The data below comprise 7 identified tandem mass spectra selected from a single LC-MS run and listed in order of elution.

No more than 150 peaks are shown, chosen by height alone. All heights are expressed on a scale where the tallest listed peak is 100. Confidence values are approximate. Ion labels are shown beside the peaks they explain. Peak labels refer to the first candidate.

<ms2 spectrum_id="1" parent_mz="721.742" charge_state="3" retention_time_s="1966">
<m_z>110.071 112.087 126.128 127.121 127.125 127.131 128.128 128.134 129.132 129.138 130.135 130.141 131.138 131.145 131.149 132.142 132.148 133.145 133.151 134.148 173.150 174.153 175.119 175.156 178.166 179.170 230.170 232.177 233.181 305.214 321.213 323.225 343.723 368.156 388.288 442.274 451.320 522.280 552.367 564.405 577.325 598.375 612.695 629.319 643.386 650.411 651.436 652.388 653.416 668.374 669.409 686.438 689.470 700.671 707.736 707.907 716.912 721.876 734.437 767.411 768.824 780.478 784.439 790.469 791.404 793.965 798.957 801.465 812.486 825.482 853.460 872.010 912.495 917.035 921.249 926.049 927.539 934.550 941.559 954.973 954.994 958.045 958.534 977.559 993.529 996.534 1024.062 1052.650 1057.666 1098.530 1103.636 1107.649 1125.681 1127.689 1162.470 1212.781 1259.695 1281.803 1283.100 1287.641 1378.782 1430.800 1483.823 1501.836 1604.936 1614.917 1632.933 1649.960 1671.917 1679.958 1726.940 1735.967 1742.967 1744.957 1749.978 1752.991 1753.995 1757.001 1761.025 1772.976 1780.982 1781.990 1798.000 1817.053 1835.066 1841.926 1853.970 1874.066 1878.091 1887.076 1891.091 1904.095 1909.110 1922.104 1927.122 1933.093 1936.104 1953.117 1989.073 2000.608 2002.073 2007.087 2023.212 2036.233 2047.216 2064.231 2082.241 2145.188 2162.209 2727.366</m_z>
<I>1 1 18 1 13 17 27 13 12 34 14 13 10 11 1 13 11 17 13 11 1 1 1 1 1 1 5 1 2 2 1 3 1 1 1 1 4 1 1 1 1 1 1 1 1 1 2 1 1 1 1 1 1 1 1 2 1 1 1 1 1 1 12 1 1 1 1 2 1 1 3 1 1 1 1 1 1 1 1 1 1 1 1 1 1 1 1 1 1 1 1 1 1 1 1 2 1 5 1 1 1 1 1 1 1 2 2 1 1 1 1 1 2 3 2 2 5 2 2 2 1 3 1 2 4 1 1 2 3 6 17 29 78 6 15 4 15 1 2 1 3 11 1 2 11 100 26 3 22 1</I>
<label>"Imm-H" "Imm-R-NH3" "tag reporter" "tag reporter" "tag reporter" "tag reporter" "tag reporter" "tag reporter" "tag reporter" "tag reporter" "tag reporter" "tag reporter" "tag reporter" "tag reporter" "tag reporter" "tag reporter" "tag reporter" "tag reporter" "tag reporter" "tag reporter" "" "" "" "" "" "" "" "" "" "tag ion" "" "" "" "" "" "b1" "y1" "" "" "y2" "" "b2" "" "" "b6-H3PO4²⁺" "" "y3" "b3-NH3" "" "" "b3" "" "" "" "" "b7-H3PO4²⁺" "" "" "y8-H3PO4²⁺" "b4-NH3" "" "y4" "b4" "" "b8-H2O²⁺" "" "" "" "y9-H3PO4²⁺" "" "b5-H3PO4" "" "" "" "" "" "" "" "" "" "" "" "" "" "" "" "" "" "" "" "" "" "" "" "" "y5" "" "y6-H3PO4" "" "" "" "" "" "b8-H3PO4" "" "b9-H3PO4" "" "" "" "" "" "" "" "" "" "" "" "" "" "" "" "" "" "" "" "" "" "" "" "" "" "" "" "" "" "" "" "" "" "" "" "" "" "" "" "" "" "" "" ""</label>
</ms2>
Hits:
1. [TMTpro]-HRADS[Phospho]K[TMTpro]ESLK[TMTpro] (90%)
Cleavages seen: 9 of 9

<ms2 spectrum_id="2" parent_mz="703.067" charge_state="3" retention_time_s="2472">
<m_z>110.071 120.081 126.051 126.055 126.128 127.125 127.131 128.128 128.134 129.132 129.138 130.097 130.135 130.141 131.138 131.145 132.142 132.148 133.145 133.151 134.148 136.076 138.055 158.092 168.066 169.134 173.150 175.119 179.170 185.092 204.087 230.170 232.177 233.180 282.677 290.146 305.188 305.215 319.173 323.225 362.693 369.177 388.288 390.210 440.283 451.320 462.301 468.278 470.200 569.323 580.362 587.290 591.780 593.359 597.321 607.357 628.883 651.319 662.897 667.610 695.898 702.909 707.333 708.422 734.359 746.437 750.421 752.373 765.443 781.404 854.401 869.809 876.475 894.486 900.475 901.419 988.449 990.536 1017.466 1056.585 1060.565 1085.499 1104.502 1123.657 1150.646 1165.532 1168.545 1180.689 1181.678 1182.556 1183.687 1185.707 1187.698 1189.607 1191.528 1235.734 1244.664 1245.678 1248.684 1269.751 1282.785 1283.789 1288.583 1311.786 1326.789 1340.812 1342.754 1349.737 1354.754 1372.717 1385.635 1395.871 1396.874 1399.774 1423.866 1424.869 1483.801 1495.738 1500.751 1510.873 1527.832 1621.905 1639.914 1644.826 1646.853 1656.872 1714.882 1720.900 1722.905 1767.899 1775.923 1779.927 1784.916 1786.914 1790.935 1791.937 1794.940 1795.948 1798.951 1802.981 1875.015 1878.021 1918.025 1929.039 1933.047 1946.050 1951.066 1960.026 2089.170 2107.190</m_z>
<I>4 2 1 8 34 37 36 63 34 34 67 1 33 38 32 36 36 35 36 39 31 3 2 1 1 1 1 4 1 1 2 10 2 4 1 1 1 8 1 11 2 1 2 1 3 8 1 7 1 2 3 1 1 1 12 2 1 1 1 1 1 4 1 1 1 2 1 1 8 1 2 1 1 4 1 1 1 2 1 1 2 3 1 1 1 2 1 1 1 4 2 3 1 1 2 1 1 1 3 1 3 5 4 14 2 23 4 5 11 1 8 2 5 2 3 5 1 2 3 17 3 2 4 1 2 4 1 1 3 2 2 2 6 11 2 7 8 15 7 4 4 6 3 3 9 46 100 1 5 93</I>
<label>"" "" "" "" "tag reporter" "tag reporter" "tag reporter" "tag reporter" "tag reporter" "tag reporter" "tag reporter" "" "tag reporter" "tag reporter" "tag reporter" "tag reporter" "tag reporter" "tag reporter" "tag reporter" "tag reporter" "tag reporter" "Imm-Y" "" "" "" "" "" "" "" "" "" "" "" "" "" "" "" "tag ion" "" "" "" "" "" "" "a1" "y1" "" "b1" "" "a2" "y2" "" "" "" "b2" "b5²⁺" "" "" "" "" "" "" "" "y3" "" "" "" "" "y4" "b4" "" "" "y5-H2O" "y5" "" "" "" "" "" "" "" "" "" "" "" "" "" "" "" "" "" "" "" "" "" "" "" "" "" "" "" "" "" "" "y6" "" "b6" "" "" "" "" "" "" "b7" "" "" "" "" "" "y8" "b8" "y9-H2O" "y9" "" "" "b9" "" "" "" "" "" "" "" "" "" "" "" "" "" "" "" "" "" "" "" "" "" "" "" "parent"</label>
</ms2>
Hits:
1. [TMTpro]-YEPSK[TMTpro]EGQEK[TMTpro] (90%)
Cleavages seen: 8 of 9; From protein: Phosphoinositide phospholipase C (Plcl2, F1M324); Protein positions: 389-398

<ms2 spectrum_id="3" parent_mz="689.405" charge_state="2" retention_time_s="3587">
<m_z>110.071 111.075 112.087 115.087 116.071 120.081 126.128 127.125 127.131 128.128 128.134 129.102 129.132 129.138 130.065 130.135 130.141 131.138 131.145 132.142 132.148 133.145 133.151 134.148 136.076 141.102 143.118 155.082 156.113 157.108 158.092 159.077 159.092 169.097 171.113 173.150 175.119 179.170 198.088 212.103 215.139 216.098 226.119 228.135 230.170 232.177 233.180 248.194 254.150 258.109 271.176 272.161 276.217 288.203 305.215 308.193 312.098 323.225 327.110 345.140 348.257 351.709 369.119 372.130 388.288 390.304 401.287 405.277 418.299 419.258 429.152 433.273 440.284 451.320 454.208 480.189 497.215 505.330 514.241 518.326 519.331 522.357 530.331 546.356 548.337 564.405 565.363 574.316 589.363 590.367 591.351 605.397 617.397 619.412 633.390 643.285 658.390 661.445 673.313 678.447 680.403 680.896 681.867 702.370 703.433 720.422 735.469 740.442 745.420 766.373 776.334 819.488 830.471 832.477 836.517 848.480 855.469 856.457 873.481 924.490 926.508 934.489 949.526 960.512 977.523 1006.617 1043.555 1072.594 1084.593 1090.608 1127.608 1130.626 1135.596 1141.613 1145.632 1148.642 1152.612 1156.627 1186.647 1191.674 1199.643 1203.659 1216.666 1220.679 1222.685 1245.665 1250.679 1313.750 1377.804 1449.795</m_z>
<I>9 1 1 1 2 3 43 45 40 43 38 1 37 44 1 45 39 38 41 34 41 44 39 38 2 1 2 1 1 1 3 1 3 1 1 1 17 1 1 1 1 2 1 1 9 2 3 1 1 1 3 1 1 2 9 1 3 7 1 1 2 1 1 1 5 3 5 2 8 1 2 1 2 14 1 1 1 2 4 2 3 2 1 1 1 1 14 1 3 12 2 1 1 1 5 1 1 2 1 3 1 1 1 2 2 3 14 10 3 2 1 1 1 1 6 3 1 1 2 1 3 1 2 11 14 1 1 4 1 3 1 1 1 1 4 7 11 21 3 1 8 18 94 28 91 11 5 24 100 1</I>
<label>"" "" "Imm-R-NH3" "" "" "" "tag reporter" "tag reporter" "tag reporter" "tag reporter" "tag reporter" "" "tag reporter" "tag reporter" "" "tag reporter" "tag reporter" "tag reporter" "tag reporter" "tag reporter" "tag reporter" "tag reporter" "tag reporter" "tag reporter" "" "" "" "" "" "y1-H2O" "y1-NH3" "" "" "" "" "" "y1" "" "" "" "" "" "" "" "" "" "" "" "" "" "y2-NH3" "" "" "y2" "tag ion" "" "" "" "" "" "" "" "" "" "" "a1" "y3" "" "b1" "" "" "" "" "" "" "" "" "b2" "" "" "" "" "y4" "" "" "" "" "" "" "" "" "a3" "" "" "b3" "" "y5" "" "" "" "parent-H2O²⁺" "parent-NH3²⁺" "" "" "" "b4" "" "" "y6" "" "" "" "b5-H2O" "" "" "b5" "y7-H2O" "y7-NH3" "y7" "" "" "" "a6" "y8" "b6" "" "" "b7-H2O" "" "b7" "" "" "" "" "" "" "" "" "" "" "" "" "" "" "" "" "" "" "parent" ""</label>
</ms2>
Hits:
1. [TMTpro]-LSQSQEILR (90%)
Cleavages seen: 8 of 8

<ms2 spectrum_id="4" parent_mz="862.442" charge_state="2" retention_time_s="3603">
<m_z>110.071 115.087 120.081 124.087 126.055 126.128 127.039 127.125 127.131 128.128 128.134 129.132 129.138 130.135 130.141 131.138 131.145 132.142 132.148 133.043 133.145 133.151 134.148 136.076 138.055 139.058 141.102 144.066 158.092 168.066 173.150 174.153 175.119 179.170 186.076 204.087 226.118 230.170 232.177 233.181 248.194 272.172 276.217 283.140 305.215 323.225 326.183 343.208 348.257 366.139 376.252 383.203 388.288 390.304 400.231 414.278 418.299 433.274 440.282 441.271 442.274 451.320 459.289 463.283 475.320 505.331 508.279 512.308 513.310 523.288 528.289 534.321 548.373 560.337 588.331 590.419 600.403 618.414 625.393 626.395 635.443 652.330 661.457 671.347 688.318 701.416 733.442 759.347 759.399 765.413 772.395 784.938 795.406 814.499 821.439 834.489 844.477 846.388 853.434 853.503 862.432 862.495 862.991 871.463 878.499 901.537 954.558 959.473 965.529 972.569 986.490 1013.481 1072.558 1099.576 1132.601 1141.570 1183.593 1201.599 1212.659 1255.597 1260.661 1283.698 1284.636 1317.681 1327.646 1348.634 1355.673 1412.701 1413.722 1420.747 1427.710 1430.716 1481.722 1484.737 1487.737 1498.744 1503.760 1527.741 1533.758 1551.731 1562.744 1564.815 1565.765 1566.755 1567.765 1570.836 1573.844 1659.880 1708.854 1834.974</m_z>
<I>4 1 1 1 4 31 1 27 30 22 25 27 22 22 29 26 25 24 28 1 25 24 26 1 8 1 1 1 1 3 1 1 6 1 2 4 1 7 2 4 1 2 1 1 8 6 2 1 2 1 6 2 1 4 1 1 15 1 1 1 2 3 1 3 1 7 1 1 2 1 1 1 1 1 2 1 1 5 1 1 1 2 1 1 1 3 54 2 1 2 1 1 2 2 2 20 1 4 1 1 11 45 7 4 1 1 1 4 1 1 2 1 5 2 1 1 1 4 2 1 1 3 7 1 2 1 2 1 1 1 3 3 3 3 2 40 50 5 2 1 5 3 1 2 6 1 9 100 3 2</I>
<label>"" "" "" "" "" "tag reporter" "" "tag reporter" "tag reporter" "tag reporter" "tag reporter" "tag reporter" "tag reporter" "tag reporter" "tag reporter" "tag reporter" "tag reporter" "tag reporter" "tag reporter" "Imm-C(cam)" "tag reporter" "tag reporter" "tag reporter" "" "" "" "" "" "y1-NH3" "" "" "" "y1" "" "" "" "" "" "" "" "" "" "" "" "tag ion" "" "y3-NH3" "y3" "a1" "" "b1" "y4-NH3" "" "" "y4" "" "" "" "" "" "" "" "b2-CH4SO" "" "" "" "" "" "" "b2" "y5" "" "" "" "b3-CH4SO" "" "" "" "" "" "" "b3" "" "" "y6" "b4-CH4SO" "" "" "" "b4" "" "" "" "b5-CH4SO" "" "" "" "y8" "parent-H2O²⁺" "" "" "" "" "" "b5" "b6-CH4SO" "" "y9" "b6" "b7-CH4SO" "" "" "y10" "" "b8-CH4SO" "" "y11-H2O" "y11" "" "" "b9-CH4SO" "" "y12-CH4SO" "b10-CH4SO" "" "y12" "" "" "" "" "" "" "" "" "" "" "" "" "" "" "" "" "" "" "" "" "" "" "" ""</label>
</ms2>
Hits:
1. [TMTpro]-AM[Oxidation]ELLSAC[Carbamidomethyl]QGPAR (90%)
Cleavages seen: 11 of 12; From protein: Glycylpeptide N-tetradecanoyltransferase (Nmt2, A0A8I5ZLL5); Protein positions: 128-140

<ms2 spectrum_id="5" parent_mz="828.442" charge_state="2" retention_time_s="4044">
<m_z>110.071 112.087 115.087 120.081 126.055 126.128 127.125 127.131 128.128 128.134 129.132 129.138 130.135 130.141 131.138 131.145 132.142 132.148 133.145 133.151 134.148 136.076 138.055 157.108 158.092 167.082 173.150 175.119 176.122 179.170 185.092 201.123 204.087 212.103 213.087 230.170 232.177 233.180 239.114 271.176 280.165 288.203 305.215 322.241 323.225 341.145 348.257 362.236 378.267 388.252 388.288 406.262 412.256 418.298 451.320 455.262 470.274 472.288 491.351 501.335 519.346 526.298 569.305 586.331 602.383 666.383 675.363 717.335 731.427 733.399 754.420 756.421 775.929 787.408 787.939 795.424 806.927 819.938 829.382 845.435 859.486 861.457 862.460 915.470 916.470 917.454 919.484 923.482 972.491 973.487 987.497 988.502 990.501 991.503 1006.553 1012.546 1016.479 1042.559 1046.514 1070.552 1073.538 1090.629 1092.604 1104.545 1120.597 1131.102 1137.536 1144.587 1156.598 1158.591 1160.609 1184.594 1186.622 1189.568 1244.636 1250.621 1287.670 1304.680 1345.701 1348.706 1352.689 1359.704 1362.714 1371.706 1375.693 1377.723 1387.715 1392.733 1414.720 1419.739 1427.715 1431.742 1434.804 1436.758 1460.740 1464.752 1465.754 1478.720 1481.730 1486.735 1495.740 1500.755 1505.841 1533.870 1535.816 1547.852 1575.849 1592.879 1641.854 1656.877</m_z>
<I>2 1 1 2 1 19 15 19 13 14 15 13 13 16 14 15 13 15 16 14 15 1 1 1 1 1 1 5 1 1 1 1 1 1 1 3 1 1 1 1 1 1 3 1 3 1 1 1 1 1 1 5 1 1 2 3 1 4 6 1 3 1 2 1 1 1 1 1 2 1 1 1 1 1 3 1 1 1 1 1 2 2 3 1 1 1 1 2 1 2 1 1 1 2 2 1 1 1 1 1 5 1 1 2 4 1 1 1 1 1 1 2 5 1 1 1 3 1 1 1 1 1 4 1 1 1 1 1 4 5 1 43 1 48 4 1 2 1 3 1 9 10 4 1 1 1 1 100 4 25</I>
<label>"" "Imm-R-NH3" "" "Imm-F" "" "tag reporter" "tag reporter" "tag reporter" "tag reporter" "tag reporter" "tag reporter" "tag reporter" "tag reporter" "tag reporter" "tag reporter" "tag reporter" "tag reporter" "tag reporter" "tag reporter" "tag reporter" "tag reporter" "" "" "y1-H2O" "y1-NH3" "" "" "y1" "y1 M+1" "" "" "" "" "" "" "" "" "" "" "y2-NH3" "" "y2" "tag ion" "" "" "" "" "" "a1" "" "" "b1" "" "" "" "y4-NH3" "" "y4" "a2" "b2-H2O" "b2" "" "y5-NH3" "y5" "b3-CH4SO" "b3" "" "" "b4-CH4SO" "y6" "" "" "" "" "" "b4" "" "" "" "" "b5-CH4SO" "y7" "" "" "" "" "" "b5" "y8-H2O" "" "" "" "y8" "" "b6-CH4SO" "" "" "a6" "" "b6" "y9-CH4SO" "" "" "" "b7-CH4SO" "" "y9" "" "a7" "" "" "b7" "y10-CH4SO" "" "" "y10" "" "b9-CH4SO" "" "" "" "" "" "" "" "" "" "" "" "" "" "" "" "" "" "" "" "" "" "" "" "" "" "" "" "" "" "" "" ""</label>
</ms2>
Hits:
1. [TMTpro]-TIM[Oxidation]EQFNPSLR (90%)
Cleavages seen: 9 of 10; From protein: BAR/IMD domain-containing adapter protein 2 (Baiap2, Q6GMN2); Protein positions: 19-29

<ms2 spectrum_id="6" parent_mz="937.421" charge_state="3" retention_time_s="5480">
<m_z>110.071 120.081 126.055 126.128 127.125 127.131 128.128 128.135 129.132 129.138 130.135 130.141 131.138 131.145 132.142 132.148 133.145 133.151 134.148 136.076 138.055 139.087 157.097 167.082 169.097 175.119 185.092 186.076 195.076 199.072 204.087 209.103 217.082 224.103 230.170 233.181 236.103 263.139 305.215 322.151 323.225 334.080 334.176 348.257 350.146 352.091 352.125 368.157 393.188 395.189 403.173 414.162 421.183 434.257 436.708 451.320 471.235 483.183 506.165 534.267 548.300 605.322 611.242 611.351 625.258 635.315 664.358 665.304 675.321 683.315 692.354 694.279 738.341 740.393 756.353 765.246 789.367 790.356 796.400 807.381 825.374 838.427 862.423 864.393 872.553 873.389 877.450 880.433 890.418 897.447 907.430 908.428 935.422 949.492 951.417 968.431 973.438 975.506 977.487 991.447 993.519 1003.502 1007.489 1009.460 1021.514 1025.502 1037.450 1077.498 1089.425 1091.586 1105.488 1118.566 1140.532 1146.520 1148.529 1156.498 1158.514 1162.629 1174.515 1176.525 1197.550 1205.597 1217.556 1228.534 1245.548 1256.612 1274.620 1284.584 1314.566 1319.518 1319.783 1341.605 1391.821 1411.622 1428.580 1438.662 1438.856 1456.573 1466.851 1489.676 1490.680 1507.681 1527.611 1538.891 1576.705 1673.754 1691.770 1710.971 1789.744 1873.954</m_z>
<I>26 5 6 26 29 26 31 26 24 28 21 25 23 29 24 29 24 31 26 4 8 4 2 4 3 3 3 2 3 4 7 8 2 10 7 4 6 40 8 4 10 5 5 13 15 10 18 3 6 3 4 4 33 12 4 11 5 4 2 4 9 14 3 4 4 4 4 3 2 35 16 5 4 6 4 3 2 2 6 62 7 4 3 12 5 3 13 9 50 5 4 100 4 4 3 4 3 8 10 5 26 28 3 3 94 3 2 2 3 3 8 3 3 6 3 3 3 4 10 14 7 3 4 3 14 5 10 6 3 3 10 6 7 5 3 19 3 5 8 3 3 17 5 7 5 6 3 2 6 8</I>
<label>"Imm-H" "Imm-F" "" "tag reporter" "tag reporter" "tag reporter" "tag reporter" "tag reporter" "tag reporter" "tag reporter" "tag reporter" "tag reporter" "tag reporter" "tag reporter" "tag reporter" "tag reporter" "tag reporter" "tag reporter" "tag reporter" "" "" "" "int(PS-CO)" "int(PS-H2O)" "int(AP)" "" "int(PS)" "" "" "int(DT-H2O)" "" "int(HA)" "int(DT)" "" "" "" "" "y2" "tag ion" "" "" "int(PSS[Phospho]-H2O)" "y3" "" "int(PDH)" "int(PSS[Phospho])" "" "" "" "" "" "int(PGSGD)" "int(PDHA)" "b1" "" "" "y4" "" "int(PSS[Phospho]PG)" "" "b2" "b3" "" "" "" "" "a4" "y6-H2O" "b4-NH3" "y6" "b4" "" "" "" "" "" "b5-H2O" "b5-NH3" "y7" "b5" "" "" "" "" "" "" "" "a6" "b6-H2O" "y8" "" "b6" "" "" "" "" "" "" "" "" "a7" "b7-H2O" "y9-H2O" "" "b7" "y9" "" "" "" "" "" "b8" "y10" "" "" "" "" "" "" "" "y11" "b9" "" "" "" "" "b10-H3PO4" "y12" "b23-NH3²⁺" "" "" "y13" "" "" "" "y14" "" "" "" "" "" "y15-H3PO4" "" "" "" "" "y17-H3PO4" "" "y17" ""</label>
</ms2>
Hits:
1. [TMTpro]-ENGSDTLPSS[Phospho]PGSGDQTLPDHAPF (98%)
Cleavages seen: 21 of 23; From protein: Tumor protein D54 (Tpd52l2, Q6PCT3); Protein positions: 197-220

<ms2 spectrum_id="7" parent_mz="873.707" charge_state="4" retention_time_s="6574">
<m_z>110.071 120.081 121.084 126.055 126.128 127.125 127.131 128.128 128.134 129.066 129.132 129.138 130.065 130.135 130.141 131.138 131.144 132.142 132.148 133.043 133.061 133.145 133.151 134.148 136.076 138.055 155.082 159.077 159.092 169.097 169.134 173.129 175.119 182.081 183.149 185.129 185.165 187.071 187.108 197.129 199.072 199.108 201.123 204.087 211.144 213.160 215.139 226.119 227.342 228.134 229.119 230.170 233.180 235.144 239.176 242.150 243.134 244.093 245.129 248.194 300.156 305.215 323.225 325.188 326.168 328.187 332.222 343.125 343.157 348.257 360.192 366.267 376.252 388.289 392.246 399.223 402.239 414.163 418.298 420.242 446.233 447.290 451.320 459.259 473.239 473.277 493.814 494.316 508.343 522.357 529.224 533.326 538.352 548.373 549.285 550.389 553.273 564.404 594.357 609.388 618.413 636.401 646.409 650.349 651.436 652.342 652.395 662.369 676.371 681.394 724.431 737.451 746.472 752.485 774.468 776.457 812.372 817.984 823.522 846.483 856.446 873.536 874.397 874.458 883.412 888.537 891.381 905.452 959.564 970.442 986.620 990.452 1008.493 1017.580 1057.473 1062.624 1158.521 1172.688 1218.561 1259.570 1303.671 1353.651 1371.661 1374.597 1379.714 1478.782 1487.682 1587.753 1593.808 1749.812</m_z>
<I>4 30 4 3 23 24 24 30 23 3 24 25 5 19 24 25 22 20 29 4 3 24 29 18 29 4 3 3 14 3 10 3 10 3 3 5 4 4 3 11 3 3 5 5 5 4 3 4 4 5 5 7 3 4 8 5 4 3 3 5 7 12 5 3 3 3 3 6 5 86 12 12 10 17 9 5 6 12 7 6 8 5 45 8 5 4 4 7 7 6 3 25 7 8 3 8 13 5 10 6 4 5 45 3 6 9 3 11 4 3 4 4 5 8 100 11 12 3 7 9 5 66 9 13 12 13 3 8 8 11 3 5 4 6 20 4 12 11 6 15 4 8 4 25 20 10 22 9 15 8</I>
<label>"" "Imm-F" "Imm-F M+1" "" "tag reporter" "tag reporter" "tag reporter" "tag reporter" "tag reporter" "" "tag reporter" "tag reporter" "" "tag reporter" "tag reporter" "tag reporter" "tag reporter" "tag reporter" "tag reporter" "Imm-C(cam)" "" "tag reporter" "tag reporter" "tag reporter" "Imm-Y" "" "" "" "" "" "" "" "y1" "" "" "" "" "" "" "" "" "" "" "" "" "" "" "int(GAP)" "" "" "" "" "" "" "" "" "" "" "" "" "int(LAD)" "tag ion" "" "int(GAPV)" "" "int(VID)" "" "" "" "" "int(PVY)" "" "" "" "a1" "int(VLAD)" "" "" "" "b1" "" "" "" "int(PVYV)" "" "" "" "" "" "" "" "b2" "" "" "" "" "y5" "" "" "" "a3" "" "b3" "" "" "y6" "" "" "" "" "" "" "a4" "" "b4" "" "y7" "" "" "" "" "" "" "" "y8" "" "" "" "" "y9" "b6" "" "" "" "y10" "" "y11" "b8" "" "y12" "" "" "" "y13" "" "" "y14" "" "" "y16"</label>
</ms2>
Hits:
1. [TMTpro]-DILQVLADVFGAPVYVIDTTSSAC[Carbamidomethyl]VGSAYR (99%)
Cleavages seen: 18 of 29; From protein: Xylulose kinase (Xylb, Q3MIF4); Protein positions: 447-476

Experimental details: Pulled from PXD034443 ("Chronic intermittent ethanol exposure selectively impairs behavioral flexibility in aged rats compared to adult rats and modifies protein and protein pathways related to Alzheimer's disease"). The sample originates from Rattus norvegicus. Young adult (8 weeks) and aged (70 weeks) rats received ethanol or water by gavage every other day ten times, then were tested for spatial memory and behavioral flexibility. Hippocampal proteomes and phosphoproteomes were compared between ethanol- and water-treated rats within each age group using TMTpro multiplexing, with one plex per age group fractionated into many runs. Recorded for this sample: material: hippocampus; time: young adult (8 weeks old at start); tmt mix: ethanol gavage and water gavage rats; fraction: 1. Protein digestion was performed with trypsin. Acquisition was done on Q Exactive HF.